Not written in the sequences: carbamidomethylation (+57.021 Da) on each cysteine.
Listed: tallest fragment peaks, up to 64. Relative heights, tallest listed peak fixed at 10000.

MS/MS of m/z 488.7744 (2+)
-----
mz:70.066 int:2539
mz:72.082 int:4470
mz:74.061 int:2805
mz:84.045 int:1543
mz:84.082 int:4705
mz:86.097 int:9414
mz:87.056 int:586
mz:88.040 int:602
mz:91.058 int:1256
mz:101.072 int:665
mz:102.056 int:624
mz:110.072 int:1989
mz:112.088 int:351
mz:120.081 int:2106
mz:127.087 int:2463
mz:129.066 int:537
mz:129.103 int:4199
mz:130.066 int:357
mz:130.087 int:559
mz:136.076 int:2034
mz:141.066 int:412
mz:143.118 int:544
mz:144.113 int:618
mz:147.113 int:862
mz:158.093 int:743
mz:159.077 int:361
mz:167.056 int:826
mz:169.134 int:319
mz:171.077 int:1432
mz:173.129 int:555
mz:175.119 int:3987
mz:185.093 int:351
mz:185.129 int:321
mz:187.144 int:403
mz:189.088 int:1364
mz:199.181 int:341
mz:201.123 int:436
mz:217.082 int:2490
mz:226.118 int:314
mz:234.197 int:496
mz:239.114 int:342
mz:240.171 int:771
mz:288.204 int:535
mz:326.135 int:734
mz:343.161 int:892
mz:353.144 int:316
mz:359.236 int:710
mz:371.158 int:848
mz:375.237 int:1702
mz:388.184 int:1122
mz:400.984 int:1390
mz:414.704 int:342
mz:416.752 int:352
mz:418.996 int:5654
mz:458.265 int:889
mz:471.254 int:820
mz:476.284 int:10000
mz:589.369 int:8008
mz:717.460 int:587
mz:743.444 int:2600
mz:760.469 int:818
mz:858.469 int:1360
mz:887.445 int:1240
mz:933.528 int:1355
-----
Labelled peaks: y1 +R (175.119) | y2 +L (288.204) | y3 +S (375.237) | y4 +T (476.284) | y5 +L (589.369) | y6 +K[+43.0058] (760.469) | b2 +TD (217.082) | b3 +K[+43.0058] (388.184) | y1-NH3 (158.093) | y6-NH3 (743.444) | y7-NH3 (858.469) | b3-NH3 (371.158) | a1 (74.061) | a2 (189.088) | SL-CO internal (173.129) | SL internal (201.123) | Imm-L/I (86.097) | Imm-D (88.040) | Imm-R-NH3 (112.088)
Shortlist: {"TDK[+43.0058]LTSLR": "probable"}
Mods: carbamylation on K3 | Molecular formula: C40H73N13O15 | Monoisotopic mass: 975.5349 Da | Cleavages seen: 6 of 7 | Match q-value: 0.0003 | Order not fixed by the main ion series: T1-D2

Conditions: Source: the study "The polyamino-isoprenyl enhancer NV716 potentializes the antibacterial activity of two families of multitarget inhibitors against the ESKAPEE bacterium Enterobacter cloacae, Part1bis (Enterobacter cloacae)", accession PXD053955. The sample is from Enterobacter cloacae. Cells treated overnight with probe plus NV716 were bead-lysed, clicked to desthiobiotin-PEG3-azide and enriched on streptavidin. Proteins ran briefly into a NuPAGE gel and were trypsin digested. LC-MS/MS ran on a Q Exactive Plus with HCD, label-free quantification. Experimental condition: strain: ATCC 23355; material: cell lysate; extract: streptavidin enrichment of click-labelled proteins. The digest was prepared with trypsin. Acquisition was done on Q Exactive Plus. These are deconvoluted peaks, so an ion of higher charge, the precursor included, can appear at its 1+ m/z.